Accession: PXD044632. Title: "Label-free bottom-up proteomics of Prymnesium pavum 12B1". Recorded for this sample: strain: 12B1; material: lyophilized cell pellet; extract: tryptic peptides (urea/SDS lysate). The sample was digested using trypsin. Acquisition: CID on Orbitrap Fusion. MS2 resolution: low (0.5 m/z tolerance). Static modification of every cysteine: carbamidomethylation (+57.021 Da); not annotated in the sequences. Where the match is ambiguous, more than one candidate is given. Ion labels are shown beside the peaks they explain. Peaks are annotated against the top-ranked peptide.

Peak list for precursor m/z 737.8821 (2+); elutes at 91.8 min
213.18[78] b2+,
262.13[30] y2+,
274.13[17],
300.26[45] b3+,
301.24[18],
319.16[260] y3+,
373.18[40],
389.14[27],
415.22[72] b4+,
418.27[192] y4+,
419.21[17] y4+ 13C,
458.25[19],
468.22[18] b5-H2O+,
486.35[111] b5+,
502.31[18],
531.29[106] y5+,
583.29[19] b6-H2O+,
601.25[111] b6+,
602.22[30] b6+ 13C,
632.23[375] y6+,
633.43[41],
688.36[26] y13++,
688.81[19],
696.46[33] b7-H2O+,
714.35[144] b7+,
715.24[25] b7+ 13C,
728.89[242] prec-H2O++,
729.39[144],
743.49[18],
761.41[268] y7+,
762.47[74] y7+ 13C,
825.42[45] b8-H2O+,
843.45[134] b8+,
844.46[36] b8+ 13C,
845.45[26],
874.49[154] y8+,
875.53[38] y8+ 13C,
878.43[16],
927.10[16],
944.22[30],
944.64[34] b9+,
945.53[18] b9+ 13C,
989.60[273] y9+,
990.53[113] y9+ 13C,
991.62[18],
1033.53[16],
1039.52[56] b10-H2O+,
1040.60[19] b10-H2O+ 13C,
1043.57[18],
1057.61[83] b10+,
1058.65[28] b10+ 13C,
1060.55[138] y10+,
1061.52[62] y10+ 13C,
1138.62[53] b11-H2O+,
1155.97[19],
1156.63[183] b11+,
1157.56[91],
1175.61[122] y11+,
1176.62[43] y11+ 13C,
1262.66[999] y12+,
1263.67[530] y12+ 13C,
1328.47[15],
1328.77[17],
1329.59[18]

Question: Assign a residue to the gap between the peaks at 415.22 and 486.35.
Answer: Taking the difference yields 71.13, in agreement with alanine (A), residue mass 71.04.

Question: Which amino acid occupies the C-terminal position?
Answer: Lysine (K)

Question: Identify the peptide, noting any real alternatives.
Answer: VISDADLETLVGDK
Assignment confidence: almost certain
Other possibilities: none in contention

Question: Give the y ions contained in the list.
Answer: y2, y3, y4, y5, y6, y7, y8, y9, y10, y11, y12 and y13.

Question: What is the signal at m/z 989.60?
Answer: Ion y9+ is the peak at m/z 989.60: the last 9 residues (DLETLVGDK), charge 1+.